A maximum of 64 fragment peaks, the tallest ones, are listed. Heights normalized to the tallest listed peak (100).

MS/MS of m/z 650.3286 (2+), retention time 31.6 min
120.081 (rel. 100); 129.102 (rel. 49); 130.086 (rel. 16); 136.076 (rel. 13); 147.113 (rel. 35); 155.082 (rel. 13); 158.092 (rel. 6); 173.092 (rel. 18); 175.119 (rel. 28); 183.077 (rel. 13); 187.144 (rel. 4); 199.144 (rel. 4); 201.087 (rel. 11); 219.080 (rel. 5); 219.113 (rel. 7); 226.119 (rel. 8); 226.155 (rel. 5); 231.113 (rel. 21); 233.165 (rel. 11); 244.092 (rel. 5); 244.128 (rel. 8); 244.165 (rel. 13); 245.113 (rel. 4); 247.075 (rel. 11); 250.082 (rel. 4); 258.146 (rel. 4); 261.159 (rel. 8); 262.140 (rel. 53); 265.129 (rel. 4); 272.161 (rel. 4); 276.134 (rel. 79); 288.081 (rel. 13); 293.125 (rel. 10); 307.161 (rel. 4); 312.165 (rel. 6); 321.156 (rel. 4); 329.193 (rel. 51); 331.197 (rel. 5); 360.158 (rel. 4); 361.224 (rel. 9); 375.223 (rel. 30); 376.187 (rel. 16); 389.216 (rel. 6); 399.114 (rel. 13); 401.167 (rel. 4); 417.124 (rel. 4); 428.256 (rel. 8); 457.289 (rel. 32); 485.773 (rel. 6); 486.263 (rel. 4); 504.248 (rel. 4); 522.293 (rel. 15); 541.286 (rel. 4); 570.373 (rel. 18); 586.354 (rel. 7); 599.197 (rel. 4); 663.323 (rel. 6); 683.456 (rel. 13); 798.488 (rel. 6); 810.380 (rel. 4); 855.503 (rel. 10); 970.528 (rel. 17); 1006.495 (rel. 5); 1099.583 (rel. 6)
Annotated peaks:
  158.09 y1-NH3
  173.09 a2
  175.12 y1
  183.08 b2-H2O
  201.09 b2
  288.08 int. DGD
  312.17 y3-NH3
  329.19 y3
  401.17 int. DGDL
  417.12 int. EDGD
  428.26 y8 2+
  457.29 y4
  485.77 y9 2+
  541.29 y10-H2O 2+
  570.37 y5
  599.20 b6-H2O
  683.46 y6
  798.49 y7
  855.50 y8
  970.53 y9
  1099.58 y10
Hits:
1. EAEDGDLIKPGR | almost certain, 99%
PTMs: none | Formula: C54H90N16O21 | Calculated mass: 1298.6466 Da | Precursor mass error: -3.1 ppm | Matched intensity: 30% | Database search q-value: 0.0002 | Measured neutral mass: 1298.643 Da | Stretches of unproven order: E1-A2, P10-G11

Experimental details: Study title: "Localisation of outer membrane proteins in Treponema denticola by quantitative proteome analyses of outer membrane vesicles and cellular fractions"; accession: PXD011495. The sample was sourced from Treponema denticola ATCC 35405. Protein digestion was performed with trypsin. The instrument used was Q Exactive.